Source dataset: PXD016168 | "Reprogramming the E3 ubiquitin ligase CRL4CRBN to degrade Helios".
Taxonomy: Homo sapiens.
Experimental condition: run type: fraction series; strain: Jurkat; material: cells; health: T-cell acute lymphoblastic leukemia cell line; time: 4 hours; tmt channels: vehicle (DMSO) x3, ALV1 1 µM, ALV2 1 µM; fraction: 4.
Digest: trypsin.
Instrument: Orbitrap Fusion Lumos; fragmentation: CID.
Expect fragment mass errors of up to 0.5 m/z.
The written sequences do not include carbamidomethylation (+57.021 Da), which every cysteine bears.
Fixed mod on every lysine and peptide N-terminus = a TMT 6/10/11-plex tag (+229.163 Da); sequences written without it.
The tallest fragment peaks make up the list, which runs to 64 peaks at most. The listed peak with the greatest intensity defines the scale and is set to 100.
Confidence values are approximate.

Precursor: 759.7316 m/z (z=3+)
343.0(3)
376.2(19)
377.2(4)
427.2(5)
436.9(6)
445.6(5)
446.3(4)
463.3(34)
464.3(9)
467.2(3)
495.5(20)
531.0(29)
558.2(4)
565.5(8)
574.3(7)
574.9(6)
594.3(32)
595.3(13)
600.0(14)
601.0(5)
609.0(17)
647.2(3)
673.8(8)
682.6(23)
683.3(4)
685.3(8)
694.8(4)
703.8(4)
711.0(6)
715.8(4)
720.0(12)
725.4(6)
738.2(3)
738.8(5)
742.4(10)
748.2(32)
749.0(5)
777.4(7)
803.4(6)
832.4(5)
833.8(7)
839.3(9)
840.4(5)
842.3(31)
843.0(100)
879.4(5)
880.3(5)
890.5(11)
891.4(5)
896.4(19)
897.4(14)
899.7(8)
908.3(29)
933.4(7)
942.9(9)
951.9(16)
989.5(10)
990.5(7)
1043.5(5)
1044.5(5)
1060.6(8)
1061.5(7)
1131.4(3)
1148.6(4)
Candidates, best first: {"FGLQGSAVASSFGNMMSK": "99%"}
PTMs: only the fixed ones; Molecular formula: C94[13C]8H163N23[15N]2O29S2; Calculated monoisotopic mass: 2276.1699 Da; Error: +1.3 ppm; Intensity explained: 50%; Bond coverage: 11 of 17; Protein match: Pantothenate kinase 1 (PANK1, Q8TE04); Organism: Homo sapiens
Assigned peaks:
463.3 y2
594.3 y3
842.3 b15++
531.0 b9++
908.3 b16++
495.5 b8++
376.2 y1
896.4 y6
609.0 b11-H2O++ or y9++
951.9 b17++
595.3 y3 M+1
720.0 b13++
890.5 b7
989.5 b8
464.3 y2 M+1
839.3 y5
685.3 y11-H2O++
1060.6 b9
574.3 b10++
990.5 b8 M+1
725.4 y4
891.4 b7 M+1
879.4 y6-NH3
840.4 y5 M+1
1043.5 y7
446.3 y2-NH3